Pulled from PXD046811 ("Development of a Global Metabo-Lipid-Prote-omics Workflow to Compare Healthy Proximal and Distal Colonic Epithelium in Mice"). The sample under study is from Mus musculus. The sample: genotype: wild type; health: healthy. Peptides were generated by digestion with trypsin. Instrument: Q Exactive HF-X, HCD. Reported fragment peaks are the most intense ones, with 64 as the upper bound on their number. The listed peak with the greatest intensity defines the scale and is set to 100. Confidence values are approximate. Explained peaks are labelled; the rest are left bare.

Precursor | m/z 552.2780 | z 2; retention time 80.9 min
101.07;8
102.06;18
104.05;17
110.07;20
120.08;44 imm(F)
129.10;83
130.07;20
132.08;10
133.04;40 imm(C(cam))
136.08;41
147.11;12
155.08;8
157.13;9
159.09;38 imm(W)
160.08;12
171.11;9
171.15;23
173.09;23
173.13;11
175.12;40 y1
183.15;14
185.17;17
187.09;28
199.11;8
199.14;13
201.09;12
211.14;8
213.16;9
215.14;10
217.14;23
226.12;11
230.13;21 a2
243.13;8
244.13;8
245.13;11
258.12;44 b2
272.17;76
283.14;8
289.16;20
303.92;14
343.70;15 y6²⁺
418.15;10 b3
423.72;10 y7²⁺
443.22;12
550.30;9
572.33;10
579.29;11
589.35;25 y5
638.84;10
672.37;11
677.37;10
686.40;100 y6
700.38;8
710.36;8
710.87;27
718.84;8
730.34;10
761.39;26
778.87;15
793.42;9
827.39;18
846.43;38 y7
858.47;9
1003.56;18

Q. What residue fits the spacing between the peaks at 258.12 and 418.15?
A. Spacing 160.03 -> cysteine (C) with carbamidomethylation, residue mass 160.03.

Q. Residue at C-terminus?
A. Residue: arginine (R).

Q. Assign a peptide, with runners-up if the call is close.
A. {"AWC(+57.02)PPGFIR": "99%"}

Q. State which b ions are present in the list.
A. b2 and b3.

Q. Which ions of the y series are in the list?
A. y1, y5, y6 and y7.

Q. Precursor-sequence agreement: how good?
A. A theoretical m/z of 552.2764 puts the error at +2.9 ppm.

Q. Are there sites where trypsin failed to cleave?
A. It has none.